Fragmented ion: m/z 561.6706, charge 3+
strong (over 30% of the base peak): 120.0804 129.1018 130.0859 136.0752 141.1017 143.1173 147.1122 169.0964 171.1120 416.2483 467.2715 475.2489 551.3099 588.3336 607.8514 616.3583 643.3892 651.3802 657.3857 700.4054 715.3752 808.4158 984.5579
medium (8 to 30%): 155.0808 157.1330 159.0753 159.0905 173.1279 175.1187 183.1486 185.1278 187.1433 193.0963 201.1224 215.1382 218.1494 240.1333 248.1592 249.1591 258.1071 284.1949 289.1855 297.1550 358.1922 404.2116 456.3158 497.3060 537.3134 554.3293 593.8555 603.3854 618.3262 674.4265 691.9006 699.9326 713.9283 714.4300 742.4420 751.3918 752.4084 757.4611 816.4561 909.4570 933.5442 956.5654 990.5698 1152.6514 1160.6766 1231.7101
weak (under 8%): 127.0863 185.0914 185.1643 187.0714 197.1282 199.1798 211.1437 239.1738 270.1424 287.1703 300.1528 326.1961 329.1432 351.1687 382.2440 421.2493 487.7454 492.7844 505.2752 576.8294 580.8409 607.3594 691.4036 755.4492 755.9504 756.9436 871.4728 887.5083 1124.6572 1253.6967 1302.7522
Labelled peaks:
y1	147.11
y2	248.16
y4	416.25
y8	933.54
y9	990.57
y11	1160.68
y11²⁺	580.84
y12	1231.71
y12²⁺	616.36
y13	1302.75
y14²⁺	700.41
y14³⁺	467.27
y15²⁺	756.94
b2	171.11
b3	284.19
y1-H2O	129.10
y1-NH3	130.09
y12-H2O²⁺	607.36
y12-NH3²⁺	607.85
y14-H2O²⁺	691.40
a2	143.12
int. PAA	240.13
int. PAT	270.14
int. PAAG	297.16
F immonium	120.08
y14-H2O²⁺ isotope	691.90
Best hit: AVIPAAGLGTRFLPATK
Probability correct: 0.99
PTMs: none
Chemical formula: C78H131N21O20
Monoisotopic mass: 1681.9879 Da
Mass error: +1.2 ppm
Explained intensity: 38%
Backbone bonds with an ion: 10 of 16
Residues the ladder does not order: A1-V2, G7-L8, T10-L13, P14-A15

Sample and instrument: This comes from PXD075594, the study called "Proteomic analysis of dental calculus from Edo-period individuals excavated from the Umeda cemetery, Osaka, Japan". Sample details: organism: Homo sapiens; material: dental calculus (archaeological). Digestion: trypsin. MS instrument: Q Exactive Plus | fragmentation: HCD.